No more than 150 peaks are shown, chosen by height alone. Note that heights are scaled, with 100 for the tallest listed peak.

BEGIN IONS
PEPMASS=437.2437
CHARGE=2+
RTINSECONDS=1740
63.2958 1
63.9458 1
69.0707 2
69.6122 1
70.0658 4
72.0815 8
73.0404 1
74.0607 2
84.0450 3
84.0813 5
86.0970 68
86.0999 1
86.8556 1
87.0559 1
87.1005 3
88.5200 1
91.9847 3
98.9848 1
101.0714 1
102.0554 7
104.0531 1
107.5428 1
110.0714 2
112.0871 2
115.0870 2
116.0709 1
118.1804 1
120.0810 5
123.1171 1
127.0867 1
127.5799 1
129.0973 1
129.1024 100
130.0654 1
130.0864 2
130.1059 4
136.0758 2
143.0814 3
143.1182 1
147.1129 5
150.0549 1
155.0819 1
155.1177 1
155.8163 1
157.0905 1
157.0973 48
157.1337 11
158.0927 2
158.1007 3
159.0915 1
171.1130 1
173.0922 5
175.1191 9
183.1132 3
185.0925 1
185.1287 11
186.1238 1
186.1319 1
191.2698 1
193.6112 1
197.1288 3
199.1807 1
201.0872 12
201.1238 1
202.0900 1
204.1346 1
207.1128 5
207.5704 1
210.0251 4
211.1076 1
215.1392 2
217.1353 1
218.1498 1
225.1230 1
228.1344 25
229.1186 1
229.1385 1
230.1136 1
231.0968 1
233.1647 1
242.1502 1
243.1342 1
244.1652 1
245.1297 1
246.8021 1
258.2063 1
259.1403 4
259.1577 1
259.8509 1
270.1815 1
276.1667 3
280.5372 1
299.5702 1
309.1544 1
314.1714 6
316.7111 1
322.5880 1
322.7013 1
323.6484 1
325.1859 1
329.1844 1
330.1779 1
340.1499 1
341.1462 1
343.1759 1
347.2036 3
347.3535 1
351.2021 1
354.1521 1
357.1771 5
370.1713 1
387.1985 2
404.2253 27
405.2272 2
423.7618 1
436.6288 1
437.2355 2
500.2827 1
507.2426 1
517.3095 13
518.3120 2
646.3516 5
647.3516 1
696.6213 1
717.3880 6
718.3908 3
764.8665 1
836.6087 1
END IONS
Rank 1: [Carbamyl]-IAELGATR [probable]
PTMs: carbamylation on the N-terminus; Chemical formula: C36H64N12O13; Monoisotopic mass: 872.4716 Da; Precursor mass error: +1.4 ppm; Organism: Vibrio anguillarum
Identified fragments: 74.0607: immonium T, 84.0450: immonium E-H2O, 86.0970: immonium L/I, 102.0554: immonium E, 112.0871: immonium R-NH3, 129.1024: a1, 130.1059: a1 isotope, 143.1182: int. LG-CO, 155.0819: int. AT-H2O, 157.0973: b1, 158.0927: y1-NH3, 158.1007: b1 isotope, 171.1130: int. LG, 173.0922: int. AT, 175.1191: y1, 193.6112: y4-H2O^2, 201.0872: int. AE, 202.0900: int. AE isotope, 215.1392: int. EL-CO, 225.1230: int. EL-H2O, 228.1344: b2, 229.1385: b2 isotope, 230.1136: int. GAT, 242.1502: int. LGA, 243.1342: int. EL, 259.1403: y2-NH3, 259.1577: y5^2, 276.1667: y2, 314.1714: int. AEL, 329.1844: a3, 330.1779: y3-NH3, 347.2036: y3, 357.1771: b3, 387.1985: y4-NH3, 404.2253: y4, 405.2272: y4 isotope, 500.2827: y5-NH3, 517.3095: y5, 518.3120: y5 isotope, 646.3516: y6, 647.3516: y6 isotope, 717.3880: y7, 718.3908: y7 isotope

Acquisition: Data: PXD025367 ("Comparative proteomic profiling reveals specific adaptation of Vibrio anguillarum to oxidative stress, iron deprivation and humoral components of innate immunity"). The sample analysed here came from Vibrio anguillarum. Enzyme: trypsin. For these measurements the instrument was Q Exactive and fragmentation was done by HCD.